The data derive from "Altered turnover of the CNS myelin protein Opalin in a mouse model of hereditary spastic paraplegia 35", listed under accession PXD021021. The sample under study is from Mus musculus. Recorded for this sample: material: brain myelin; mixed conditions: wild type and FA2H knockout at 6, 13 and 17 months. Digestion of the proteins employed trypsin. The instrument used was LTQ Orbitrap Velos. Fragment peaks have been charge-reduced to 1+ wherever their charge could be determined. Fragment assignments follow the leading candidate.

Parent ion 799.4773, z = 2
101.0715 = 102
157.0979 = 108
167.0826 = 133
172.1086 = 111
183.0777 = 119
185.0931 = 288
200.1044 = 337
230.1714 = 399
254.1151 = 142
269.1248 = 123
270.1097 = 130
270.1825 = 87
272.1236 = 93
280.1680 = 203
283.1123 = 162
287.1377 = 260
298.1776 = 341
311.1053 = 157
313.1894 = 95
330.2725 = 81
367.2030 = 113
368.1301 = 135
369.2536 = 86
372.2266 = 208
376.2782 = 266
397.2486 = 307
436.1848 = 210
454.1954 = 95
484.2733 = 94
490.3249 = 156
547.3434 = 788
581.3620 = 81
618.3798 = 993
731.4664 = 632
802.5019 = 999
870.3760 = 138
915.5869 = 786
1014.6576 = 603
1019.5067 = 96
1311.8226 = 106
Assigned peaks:
y_1: 376.2782
y_2: 490.3249
y_3: 547.3434
y_4: 618.3798
y_5: 731.4664
y_6: 802.5019
y_7: 915.5869
y_8: 1014.6576
y_11: 1311.8226
b_2: 200.1044
b_3: 287.1377
b_2-NH3: 183.0777
b_3-H2O: 269.1248
b_3-NH3: 270.1097
b_5-NH3: 454.1954
a_1: 101.0715
a_2: 172.1086
SP-CO internal: 157.0979
SP-H2O internal: 167.0826
SP internal: 185.0931
SPS-H2O internal: 254.1151
SPS internal: 272.1236
PSI-H2O internal: 280.1680
PSI internal: 298.1776
ALAG internal: 313.1894
IALA internal: 369.2536
PSIV internal: 397.2486
tag ion: 230.1714
Peptide call: QASPSIVIALAGNK[TMT6plex] 0.99
Formula: C68[13C]4H125N18[15N]O21
Cleavages seen: 10 of 13
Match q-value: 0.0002
From protein: Ras-related protein Rab-5B (Rab5b, P61021)
Precursor neutral mass: 1596.940 Da
Residues the ladder does not order: Q1-A2, P4-I6